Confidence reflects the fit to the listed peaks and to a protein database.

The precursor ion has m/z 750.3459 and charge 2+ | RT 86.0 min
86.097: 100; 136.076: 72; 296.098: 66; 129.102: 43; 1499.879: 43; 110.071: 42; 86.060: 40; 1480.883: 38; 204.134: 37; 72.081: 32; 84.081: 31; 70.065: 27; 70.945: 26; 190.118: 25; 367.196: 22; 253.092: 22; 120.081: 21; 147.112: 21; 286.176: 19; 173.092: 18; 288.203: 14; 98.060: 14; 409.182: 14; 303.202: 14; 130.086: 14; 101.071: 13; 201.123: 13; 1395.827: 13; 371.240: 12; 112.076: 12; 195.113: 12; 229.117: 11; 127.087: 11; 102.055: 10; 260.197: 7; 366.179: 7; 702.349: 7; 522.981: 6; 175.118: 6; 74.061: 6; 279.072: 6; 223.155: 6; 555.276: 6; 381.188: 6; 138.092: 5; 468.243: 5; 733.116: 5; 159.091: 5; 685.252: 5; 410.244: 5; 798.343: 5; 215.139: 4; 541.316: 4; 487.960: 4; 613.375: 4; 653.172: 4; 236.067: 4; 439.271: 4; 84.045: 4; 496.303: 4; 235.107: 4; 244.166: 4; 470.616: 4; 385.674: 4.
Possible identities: {"(+43.01)-DHIM(+15.99)EIFSTYGK": 0.70}
Neutral mass: 1498.677 Da
What each peak is: 147.112: y1+, 204.134: y2+, 367.196: y3+, 468.243: y4+, 555.276: y5+, 702.349: y6+, 296.098: b2+, 409.182: b3+, 685.252: b5+, 798.343: b6+, 129.102: y1-H2O+, 130.086: y1-NH3+, 381.188: a3+, 235.107: int(FS), 74.061: immonium T, 84.045: immonium E-H2O, 84.081: immonium K-NH3, 86.097: immonium L/I, 102.055: immonium E, 110.071: immonium H, 120.081: immonium F, 136.076: immonium Y

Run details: Species: Homo sapiens. Experimental condition: strain: SH-SY5Y; material: cell lysate tryptic digest (pooled, untreated cells); treatment: tyrosinase conversion; dose: tyrosinase:peptide 10:1. For digestion, trypsin was used. The measurements were made on Q Exactive.